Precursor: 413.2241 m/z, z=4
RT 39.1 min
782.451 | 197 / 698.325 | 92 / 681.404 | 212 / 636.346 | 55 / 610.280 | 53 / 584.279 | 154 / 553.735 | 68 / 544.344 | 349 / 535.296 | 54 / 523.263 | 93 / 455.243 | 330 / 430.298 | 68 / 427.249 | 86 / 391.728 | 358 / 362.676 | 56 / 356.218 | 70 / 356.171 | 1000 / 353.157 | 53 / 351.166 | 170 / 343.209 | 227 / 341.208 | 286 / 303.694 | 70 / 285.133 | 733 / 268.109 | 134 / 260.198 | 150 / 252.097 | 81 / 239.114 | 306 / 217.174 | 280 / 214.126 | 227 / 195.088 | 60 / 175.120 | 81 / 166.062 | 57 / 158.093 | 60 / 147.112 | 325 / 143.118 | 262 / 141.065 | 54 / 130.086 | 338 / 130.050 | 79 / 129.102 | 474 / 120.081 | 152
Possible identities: {"FHAVENAVTHNGLLK": "99%"}
Calculated monoisotopic mass: 1648.8685 Da | Mass error: -0.8 ppm | Explained intensity: 70% | Cleavages seen: 11 of 14 | Organism: Streptococcus mutans | Measured neutral mass: 1648.867 Da
Interpreted peaks:
| m/z | ion |
|---|---|
| 120.081 | Imm-F |
| 129.102 | y1-H2O |
| 130.086 | y1-NH3 |
| 147.112 | y1 |
| 239.114 | int TH |
| 260.198 | y2 |
| 285.133 | b2 |
| 341.208 | y6++ |
| 353.157 | int THN |
| 356.171 | b3 |
| 391.728 | y7++ |
| 430.298 | y4 |
| 455.243 | b4 |
| 544.344 | y5 |
| 584.279 | b5 |
| 681.404 | y6 |
| 698.325 | b6 |
| 782.451 | y7 |

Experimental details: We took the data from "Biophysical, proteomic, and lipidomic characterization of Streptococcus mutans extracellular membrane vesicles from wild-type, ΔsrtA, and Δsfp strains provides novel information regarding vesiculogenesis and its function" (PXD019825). The sample material stems from Streptococcus mutans serotype C. Recorded for this sample: material: cytoplasmic membrane; medium: Terleckyj defined medium; genotype: sfp deletion. Protease: trypsin. MS instrument: Q Exactive HF.